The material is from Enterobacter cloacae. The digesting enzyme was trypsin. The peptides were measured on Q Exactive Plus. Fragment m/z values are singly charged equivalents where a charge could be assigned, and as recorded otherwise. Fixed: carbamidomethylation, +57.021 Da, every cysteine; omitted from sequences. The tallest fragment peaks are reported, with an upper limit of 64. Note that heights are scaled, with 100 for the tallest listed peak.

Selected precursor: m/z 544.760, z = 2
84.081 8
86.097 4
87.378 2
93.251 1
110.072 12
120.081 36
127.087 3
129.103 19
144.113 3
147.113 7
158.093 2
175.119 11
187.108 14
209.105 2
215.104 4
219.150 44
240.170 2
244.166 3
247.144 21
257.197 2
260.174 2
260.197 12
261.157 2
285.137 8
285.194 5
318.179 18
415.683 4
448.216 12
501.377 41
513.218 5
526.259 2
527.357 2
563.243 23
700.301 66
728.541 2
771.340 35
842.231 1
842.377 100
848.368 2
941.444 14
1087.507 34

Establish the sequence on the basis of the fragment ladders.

The precursor ion at m/z 544.760 carries charge 2+, so its neutral mass is 1087.505 Da.

Here is the y series, read from the C-terminus and starting from water plus a proton (19.018):
y1 175.119: +156.101 = R
y? 448.216: +273.097 = a gap (could be C(+57.02) + L/I, or S + W, in either order)
y? 563.243: +115.027 = D
y? 700.301: +137.058 = H
y? 771.340: +71.039 = A
y? 842.377: +71.037 = A
y? 941.444: +99.067 = V
Subtracting the last y ion from MH+: 147.07 = F

b-ion ladder, read starting at the N-terminus, from a single proton (1.007):
b2 247.144: +246.137 = a gap (could be F + V, in either order)
b3 318.179: +71.035 = A

Result: FVAAHD{273.097}R, incomplete where a mass is shown.

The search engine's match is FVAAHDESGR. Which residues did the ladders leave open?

273.097 = ESG (calculated 273.096)
Calculated mass 1087.505 Da; observed 1087.505 Da.

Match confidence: very high
Peak assignments: immonium H = 110.07 | immonium F = 120.08 | y1-17 = 158.09 | y1 = 175.12 | internal AH = 209.11 | a2 = 219.15 | b2 = 247.14 | b3 = 318.18 | y4 = 448.22 | y5 = 563.24 | y6 = 700.30 | y7 = 771.34 | y8 = 842.38 | y9 = 941.44